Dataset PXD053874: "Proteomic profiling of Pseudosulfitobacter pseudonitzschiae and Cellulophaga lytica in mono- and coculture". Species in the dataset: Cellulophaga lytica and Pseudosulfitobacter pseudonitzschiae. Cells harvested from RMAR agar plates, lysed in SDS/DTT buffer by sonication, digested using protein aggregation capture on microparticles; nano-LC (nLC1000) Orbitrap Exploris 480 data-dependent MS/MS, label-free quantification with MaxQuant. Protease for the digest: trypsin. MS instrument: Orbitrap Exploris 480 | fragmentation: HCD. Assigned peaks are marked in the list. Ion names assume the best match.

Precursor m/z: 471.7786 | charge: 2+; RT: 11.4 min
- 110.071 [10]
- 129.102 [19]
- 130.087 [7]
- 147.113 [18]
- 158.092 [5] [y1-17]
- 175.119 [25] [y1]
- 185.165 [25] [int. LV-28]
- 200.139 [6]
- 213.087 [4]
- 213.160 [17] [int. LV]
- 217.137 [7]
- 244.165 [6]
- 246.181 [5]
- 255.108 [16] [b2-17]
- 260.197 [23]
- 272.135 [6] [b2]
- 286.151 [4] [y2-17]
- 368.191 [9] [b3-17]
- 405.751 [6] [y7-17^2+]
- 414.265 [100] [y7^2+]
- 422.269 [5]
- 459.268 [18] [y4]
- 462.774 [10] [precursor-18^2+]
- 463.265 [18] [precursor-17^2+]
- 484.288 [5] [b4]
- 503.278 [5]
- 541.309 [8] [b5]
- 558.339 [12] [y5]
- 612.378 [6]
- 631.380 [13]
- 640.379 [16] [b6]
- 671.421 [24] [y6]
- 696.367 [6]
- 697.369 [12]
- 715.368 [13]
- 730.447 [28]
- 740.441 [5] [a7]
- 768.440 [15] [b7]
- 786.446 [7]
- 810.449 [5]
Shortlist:
1. DRLVGVQR [99%]
Molecular formula: C39H71N15O12; Precursor mass error: +2.1 ppm; Protein match: Small ribosomal subunit protein uS5 (rpsE, F0RF09); Position in protein: 20-27; Precursor neutral mass: 941.543 Da; Order not shown by the fragments: none